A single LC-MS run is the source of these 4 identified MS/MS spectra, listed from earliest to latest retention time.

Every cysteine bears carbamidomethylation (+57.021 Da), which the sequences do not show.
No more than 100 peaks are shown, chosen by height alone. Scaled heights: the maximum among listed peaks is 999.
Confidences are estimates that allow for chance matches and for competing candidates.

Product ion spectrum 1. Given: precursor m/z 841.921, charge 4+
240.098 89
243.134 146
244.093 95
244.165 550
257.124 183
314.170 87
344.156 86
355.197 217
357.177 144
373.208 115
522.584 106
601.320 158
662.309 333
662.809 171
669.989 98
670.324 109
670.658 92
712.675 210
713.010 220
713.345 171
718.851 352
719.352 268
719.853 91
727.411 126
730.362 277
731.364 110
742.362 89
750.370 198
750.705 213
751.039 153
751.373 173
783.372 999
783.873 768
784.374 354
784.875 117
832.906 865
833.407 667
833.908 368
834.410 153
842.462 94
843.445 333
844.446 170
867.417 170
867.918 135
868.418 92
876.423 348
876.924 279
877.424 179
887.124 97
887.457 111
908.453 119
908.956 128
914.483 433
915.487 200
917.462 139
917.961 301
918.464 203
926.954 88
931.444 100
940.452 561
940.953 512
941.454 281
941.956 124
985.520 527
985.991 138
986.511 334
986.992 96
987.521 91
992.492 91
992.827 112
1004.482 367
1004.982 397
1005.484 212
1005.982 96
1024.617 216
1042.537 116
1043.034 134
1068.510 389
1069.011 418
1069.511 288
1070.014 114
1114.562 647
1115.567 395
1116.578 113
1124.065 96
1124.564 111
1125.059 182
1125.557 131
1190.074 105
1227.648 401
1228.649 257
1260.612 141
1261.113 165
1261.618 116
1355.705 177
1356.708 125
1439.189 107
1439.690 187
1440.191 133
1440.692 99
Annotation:
m/z 244.165: y2+ +PK
m/z 373.208: y3+ +E
m/z 601.320: y5+ +DL
m/z 730.362: y6+ +E
m/z 914.483: y8+ +AL
m/z 985.520: y9+ +A
m/z 1114.562: y10+ +E
m/z 1227.648: y11+ +L
m/z 1355.705: y12+ +Q
m/z 662.309: b12++
m/z 718.851: b13++ +L
m/z 783.372: b14++ +E
m/z 522.584: b14+++
m/z 832.906: b15++ +V
m/z 876.423: b16++ +S
m/z 940.452: b17++ +Q
m/z 1004.482: b18++ +Q
m/z 669.989: b18+++
m/z 1068.510: b19++ +Q
m/z 712.675: b19+++
m/z 1125.059: b20++ +L
m/z 750.370: b20+++
m/z 1260.612: b23++ +EAA
m/z 1439.189: b26++ +LED
m/z 355.197: y3-H2O+
m/z 867.417: b16-H2O++
m/z 931.444: b17-H2O++
m/z 243.134: int LE
m/z 257.124: int QQ
m/z 314.170: int ALE
m/z 344.156: int SQQ
m/z 662.809: b12++ isotope
m/z 670.324: b18+++ isotope
m/z 670.658: b18+++ 2nd isotope
m/z 713.010: b19+++ isotope
m/z 713.345: b19+++ 2nd isotope
m/z 719.352: b13++ isotope
m/z 719.853: b13++ 2nd isotope
m/z 731.364: y6+ isotope
m/z 750.705: b20+++ isotope
m/z 751.039: b20+++ 2nd isotope
m/z 751.373: b20+++ 3rd isotope
m/z 783.873: b14++ isotope
m/z 784.374: b14++ 2nd isotope
m/z 784.875: b14++ 3rd isotope
m/z 833.407: b15++ isotope
m/z 833.908: b15++ 2nd isotope
m/z 834.410: b15++ 3rd isotope
m/z 867.918: b16-H2O++ isotope
m/z 868.418: b16-H2O++ 2nd isotope
m/z 876.924: b16++ isotope
m/z 877.424: b16++ 2nd isotope
m/z 915.487: y8+ isotope
m/z 940.953: b17++ isotope
m/z 941.454: b17++ 2nd isotope
m/z 941.956: b17++ 3rd isotope
m/z 1004.982: b18++ isotope
m/z 1005.484: b18++ 2nd isotope
m/z 1005.982: b18++ 3rd isotope
m/z 1069.011: b19++ isotope
m/z 1069.511: b19++ 2nd isotope
m/z 1070.014: b19++ 3rd isotope
m/z 1115.567: y10+ isotope
m/z 1116.578: y10+ 2nd isotope
m/z 1125.557: b20++ isotope
m/z 1228.649: y11+ isotope
m/z 1261.113: b23++ isotope
m/z 1261.618: b23++ 2nd isotope
m/z 1356.708: y12+ isotope
m/z 1439.690: b26++ isotope
m/z 1440.191: b26++ 2nd isotope
m/z 1440.692: b26++ 3rd isotope
Leading candidate: RFDRVEASSM(+15.99)GALEVSQQQLEAALEDLEPK as its M+2 isotope - confident

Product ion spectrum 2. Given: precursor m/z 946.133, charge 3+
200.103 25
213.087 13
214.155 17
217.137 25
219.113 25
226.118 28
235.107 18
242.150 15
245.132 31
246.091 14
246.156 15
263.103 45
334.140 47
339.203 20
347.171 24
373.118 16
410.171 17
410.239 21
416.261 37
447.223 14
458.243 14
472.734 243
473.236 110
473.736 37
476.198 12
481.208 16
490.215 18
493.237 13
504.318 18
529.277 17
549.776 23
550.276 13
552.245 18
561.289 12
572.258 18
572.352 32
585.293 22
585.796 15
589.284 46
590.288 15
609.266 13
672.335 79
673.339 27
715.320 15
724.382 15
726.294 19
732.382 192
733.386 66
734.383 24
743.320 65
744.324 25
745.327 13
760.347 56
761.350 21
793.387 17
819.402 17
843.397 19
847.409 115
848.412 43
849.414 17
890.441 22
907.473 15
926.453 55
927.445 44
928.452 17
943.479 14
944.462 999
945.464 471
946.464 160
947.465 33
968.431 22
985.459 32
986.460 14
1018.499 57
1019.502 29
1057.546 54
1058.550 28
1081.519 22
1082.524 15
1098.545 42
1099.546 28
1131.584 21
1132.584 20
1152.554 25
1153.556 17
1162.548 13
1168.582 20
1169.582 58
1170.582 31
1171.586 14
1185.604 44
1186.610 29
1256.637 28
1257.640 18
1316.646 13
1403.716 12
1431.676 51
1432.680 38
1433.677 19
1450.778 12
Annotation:
m/z 246.156: y2+ +AR
m/z 416.261: y4+ +GL
m/z 572.352: y6+ +GV
m/z 732.382: y7+ +C
m/z 847.409: y8+ +N(+0.98)
m/z 944.462: y9+ +P
m/z 472.734: y9++
m/z 1057.546: y10+ +I
m/z 529.277: y10++
m/z 1185.604: y11+ +Q
m/z 1256.637: y12+ +A
m/z 1403.716: y13+ +F
m/z 245.132: b2+ +LM
m/z 490.215: b4+ +MN
m/z 589.284: b5+ +V
m/z 760.347: b7+ +GN
m/z 985.459: b9+ +PQ
m/z 1098.545: b10+ +L
m/z 1169.582: b11+ +A
m/z 1316.646: b12+ +F
m/z 1431.676: b13+ +D
m/z 1168.582: y11-NH3+
m/z 572.258: b5-NH3+
m/z 743.320: b7-NH3+
m/z 968.431: b9-NH3+
m/z 1081.519: b10-NH3+
m/z 1152.554: b11-NH3+
m/z 217.137: a2+
m/z 561.289: a5+
m/z 945.464: p+++
m/z 200.103: int AQ
m/z 213.087: int PN(+0.98)
m/z 214.155: int QL-CO
m/z 219.113: int AF
m/z 226.118: int PQ
m/z 235.107: int FD-CO
m/z 242.150: int QL
m/z 246.091: int MN
m/z 263.103: int FD
m/z 334.140: int AFD
m/z 339.203: int PQL
m/z 347.171: int FAQ
m/z 373.118: int PN(+0.98)C
m/z 410.171: int FDF
m/z 410.239: int PQLA
m/z 447.223: int LAFD
m/z 476.198: int MMNV
m/z 481.208: int AFDF
m/z 672.335: int PQLAFD
m/z 473.236: y9++ isotope
m/z 473.736: y9++ 2nd isotope
m/z 590.288: b5+ isotope
m/z 673.339: int PQLAFD isotope
m/z 733.386: y7+ isotope
m/z 734.383: y7+ 2nd isotope
m/z 744.324: b7-NH3+ isotope
m/z 745.327: b7-NH3+ 2nd isotope
m/z 761.350: b7+ isotope
m/z 848.412: y8+ isotope
m/z 849.414: y8+ 2nd isotope
m/z 986.460: b9+ isotope
m/z 1058.550: y10+ isotope
m/z 1082.524: b10-NH3+ isotope
m/z 1099.546: b10+ isotope
m/z 1153.556: b11-NH3+ isotope
m/z 1170.582: b11+ isotope
m/z 1171.586: b11+ 2nd isotope
m/z 1186.610: y11+ isotope
m/z 1257.640: y12+ isotope
m/z 1432.680: b13+ isotope
m/z 1433.677: b13+ 2nd isotope
Leading candidate: LMMNVGNPQLAFDFAQIPN(+0.98)CGVGLAR as its M+2 isotope - probable

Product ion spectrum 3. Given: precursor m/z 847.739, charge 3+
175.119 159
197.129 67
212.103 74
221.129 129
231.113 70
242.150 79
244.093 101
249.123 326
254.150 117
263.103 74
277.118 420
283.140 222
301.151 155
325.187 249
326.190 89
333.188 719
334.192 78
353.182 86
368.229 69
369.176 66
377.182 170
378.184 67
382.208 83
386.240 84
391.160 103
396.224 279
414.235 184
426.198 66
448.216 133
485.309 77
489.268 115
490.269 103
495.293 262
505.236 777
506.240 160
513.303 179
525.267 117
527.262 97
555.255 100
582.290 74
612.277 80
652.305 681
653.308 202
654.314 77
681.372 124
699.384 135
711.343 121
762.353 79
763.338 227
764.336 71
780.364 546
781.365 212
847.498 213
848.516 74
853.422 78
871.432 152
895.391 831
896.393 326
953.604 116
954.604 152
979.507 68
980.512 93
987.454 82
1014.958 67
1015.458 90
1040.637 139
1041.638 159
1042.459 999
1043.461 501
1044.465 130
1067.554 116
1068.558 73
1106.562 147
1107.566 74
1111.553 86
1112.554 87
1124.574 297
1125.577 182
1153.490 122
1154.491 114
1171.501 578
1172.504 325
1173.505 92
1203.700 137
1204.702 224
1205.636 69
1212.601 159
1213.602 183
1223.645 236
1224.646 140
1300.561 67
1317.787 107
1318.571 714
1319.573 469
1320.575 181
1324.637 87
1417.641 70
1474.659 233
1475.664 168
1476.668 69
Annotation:
m/z 175.119: y1+ +R
m/z 333.188: y3+ +GT
m/z 448.216: y4+ +N(+0.98)
m/z 505.236: y5+ +G
m/z 652.305: y6+ +F
m/z 780.364: y7+ +Q
m/z 895.391: y8+ +D
m/z 1042.459: y9+ +F
m/z 1171.501: y10+ +E
m/z 1318.571: y11+ +F
m/z 1417.641: y12+ +V
m/z 1474.659: y13+ +G
m/z 1014.958: y18++
m/z 301.151: b4+
m/z 414.235: b5+ +I
m/z 513.303: b6+ +V
m/z 699.384: b7+ +W
m/z 871.432: b9+ +N(+0.98)G
m/z 1067.554: b11+ +PV
m/z 1124.574: b12+ +G
m/z 1223.645: b13+ +V
m/z 762.353: y7-H2O+
m/z 763.338: y7-NH3+
m/z 1153.490: y10-H2O+
m/z 1300.561: y11-H2O+
m/z 283.140: b4-H2O+
m/z 396.224: b5-H2O+
m/z 495.293: b6-H2O+
m/z 681.372: b7-H2O+
m/z 853.422: b9-H2O+
m/z 1106.562: b12-H2O+
m/z 1205.636: b13-H2O+
m/z 386.240: a5+
m/z 485.309: a6+
m/z 197.129: int PV
m/z 244.093: int DQ
m/z 249.123: int FE-CO
m/z 254.150: int GPV
m/z 263.103: int FD
m/z 277.118: int FE
m/z 369.176: int N(+0.98)GPV
m/z 391.160: int FDQ
m/z 334.192: y3+ isotope
m/z 506.240: y5+ isotope
m/z 653.308: y6+ isotope
m/z 654.314: y6+ 2nd isotope
m/z 764.336: y7-NH3+ isotope
m/z 781.365: y7+ isotope
m/z 896.393: y8+ isotope
m/z 1015.458: y18++ isotope
m/z 1043.461: y9+ isotope
m/z 1044.465: y9+ 2nd isotope
m/z 1068.558: b11+ isotope
m/z 1107.566: b12-H2O+ isotope
m/z 1125.577: b12+ isotope
m/z 1154.491: y10-H2O+ isotope
m/z 1172.504: y10+ isotope
m/z 1173.505: y10+ 2nd isotope
m/z 1224.646: b13+ isotope
m/z 1319.573: y11+ isotope
m/z 1320.575: y11+ 2nd isotope
m/z 1475.664: y13+ isotope
m/z 1476.668: y13+ 2nd isotope
Leading candidate: AAGTIVWN(+0.98)GPVGVFEFDQFGN(+0.98)GTR - probable

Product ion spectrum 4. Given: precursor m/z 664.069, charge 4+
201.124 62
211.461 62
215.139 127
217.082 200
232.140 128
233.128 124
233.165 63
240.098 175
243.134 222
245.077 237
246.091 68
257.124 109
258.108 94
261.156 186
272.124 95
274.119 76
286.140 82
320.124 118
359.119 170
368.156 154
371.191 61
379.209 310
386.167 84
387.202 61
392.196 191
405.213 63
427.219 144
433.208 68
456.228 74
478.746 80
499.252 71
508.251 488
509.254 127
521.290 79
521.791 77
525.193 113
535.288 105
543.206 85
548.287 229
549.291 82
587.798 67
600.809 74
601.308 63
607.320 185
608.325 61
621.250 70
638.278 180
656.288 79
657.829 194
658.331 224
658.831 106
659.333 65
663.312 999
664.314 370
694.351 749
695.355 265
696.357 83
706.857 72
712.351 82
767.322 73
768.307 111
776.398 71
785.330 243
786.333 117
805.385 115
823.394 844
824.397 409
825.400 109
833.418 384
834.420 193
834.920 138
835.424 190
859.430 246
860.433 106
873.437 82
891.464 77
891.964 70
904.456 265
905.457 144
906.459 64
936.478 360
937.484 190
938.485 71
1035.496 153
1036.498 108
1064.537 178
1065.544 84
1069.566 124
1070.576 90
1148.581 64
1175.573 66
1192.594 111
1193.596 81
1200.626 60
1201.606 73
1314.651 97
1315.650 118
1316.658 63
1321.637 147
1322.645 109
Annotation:
m/z 232.140: y2+ +GR
m/z 379.209: y3+ +F
m/z 508.251: y4+ +E
m/z 607.320: y5+ +V
m/z 694.351: y6+ +S
m/z 823.394: y7+ +E
m/z 936.478: y8+ +I
m/z 1064.537: y9+ +Q
m/z 1192.594: y10+ +Q
m/z 1321.637: y11+ +E
m/z 245.077: b2+ +DE
m/z 359.119: b3+ +N
m/z 543.206: b5+ +PS
m/z 656.288: b6+ +I
m/z 785.330: b7+ +E
m/z 805.385: y7-H2O+
m/z 1175.573: y10-NH3+
m/z 587.798: y10-H2O++
m/z 525.193: b5-H2O+
m/z 638.278: b6-H2O+
m/z 767.322: b7-H2O+
m/z 768.307: b7-NH3+
m/z 217.082: a2+
m/z 201.124: int SI
m/z 215.139: int IE-CO
m/z 240.098: int EQ-H2O
m/z 243.134: int IE
m/z 257.124: int QQ
m/z 258.108: int EQ
m/z 286.140: int LGD
m/z 320.124: int GDF
m/z 368.156: int EQQ-H2O
m/z 371.191: int IEQ
m/z 386.167: int EQQ
m/z 427.219: int PSIE
m/z 433.208: int LGDF
m/z 499.252: int IEQQ
m/z 509.254: y4+ isotope
m/z 608.325: y5+ isotope
m/z 695.355: y6+ isotope
m/z 696.357: y6+ 2nd isotope
m/z 786.333: b7+ isotope
m/z 824.397: y7+ isotope
m/z 825.400: y7+ 2nd isotope
m/z 937.484: y8+ isotope
m/z 938.485: y8+ 2nd isotope
m/z 1065.544: y9+ isotope
m/z 1193.596: y10+ isotope
m/z 1322.645: y11+ isotope
Leading candidate: DENPSIELGDFIEQQIESVEFGR as its M+2 isotope - confident

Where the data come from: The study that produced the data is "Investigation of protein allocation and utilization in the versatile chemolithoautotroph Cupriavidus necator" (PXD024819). Taxon: Cupriavidus necator H16. Sample conditions: strain: H16 (DSM 428); genome: GCA_000009285.2; material: whole cells; setting: chemostat steady state; medium: minimal medium, ammonium limitation (fructose carbon source); dilution rate: 0.20 per hour. Digestion of the proteins employed trypsin. Acquisition: HCD on Q Exactive HF.